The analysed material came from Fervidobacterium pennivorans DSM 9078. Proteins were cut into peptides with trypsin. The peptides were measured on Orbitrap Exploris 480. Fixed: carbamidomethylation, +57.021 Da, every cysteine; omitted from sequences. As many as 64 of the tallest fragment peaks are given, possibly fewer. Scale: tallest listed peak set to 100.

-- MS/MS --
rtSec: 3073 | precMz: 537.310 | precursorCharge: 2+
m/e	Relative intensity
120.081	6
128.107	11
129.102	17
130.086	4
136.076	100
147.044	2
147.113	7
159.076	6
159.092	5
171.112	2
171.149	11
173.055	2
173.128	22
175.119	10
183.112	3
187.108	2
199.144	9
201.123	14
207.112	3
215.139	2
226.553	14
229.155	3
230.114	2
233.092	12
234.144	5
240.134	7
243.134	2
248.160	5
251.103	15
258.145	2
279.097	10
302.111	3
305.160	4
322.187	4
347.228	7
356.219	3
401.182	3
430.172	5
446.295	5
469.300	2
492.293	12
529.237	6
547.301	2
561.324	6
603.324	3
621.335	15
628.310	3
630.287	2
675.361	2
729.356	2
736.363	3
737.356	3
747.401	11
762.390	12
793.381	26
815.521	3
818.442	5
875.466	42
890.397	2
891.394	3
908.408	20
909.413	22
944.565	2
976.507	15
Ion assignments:
y1 175.119
y4 547.301
y5 675.361
y6 762.390
b2 199.144
a2 171.149
Likeliest peptide: VVISQLQMR
Certainty: high
Other contenders: -
PTMs: none
Theoretical neutral mass: 1072.6063 Da
Intensity explained: 8%
Backbone bonds with an ion: 5 of 8
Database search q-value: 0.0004
Protein: GAF domain-containing protein (Ferpe_1826, H9UED4)
Position in protein: 141-149
Order not shown by the fragments: L6-M8
Likely interfering peptide: VTGAWDVVTK (2+, m/z 538.29): y1 147.113, b2 201.123, y2 248.160, b3 258.145, y3 347.228, y4 446.295, y5 561.324, b6 630.287, b7 729.356, y6 747.401, y7 818.442, y8 875.466, y9 976.507